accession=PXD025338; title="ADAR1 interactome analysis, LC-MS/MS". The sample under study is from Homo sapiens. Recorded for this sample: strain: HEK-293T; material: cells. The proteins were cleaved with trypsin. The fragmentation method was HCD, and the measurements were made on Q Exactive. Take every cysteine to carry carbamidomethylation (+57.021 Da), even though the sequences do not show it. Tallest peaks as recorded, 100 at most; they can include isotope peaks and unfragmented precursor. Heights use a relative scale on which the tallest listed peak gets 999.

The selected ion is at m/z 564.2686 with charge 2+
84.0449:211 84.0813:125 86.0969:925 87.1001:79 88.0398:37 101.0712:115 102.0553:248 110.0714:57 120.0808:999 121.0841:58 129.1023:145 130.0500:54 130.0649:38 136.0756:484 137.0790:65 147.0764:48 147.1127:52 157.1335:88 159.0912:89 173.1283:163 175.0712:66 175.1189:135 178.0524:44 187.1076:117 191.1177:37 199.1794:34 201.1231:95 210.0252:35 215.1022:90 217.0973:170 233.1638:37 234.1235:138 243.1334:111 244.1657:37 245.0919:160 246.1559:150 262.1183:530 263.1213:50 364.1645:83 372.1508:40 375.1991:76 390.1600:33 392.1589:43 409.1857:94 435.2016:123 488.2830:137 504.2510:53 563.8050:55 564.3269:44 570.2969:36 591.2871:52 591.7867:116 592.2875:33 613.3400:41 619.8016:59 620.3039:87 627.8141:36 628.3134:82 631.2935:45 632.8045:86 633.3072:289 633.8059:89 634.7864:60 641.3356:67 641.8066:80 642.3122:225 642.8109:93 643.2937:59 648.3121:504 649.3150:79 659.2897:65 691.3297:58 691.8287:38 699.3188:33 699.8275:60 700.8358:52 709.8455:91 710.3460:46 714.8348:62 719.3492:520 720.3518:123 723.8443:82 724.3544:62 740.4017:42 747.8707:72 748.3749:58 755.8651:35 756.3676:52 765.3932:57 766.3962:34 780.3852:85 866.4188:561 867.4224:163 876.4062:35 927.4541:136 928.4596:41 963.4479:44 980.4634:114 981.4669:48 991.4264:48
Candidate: FNFACLEAR, 0.99
Modifications: only the fixed ones | Elemental formula: C50H74N14O14S | Monoisotopic mass: 1126.5230 Da | Mass error: -0.3 ppm | Explained intensity: 52% | Bonds covered: 8 of 8 | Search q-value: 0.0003 | Taxon: Homo sapiens | Order taken from the database: none
Peak identities: 175.1189 -> y1, 246.1559 -> y2, 375.1991 -> y3, 488.2830 -> y4, 648.3121 -> y5, 719.3492 -> y6, 866.4188 -> y7, 980.4634 -> y8, 262.1183 -> b2, 409.1857 -> b3, 245.0919 -> b2-NH3, 392.1589 -> b3-NH3, 234.1235 -> a2, 243.1334 -> LE internal, 84.0449 -> E-H2O immonium, 86.0969 -> L/I immonium, 102.0553 -> E immonium, 120.0808 -> F immonium, 87.1001 -> L/I immonium iso1, 121.0841 -> F immonium iso1, 263.1213 -> b2 iso1, 649.3150 -> y5 iso1, 720.3518 -> y6 iso1, 867.4224 -> y7 iso1, 981.4669 -> y8 iso1